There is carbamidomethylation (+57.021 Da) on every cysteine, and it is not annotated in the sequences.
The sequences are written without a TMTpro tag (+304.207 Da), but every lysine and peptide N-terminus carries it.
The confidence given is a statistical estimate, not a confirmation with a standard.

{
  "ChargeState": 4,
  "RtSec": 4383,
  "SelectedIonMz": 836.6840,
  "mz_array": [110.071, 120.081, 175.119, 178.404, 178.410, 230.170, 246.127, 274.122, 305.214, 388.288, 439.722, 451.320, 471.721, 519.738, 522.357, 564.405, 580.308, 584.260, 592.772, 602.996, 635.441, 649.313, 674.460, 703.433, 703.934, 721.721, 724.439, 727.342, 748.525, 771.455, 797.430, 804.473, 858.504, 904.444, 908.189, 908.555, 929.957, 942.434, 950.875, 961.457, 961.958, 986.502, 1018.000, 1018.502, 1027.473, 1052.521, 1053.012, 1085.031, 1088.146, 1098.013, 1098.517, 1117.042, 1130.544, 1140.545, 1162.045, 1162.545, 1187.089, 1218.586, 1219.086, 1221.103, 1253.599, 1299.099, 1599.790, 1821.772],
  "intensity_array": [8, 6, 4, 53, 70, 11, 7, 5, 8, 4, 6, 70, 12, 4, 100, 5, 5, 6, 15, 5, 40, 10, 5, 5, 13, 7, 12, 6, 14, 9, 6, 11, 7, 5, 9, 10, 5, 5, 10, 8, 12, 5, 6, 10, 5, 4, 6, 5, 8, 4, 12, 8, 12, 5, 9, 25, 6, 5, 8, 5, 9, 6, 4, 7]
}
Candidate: M[+15.9949]QM[+15.9949]NTNQLTSIHADLCQLCLLAK
Probability correct: 99%
Mods: oxidation on M1 and oxidation on M3 | Elemental formula: C128[13C]14H241N35[15N]4O44S4 | Theoretical neutral mass: 3342.7054 Da | Precursor mass error: +0.5 ppm | Bonds covered: 12 of 22 | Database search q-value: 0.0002 | Source protein: COP9 signalosome complex subunit 3 (COPS3, Q9UNS2) | Position in protein: 131-153 | Measured neutral mass: 3342.707 Da | Residues whose order the peaks leave open: M1-Q2, N4-T5, N6-D14
Peak assignments:
* 451.320 = y1
* 522.357 = y2
* 635.441 = y3
* 748.525 = y4
* 908.555 = y5
* 580.308 = b2
* 727.342 = b3
* 942.434 = b5
* 961.457 = b14(2+)
* 1018.000 = b15(2+)
* 1098.013 = b16(2+)
* 1162.045 = b17(2+)
* 1218.586 = b18(2+)
* 110.071 = immonium H
* 305.214 = whole tag
* 961.958 = b14(2+) 13C
* 1018.502 = b15(2+) 13C
* 1219.086 = b18(2+) 13C

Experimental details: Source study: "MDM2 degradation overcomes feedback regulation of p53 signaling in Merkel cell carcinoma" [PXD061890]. The origin of the sample is Homo sapiens. Proteins were subjected to digestion with trypsin. How were the spectra acquired? On Orbitrap Fusion Lumos, using HCD.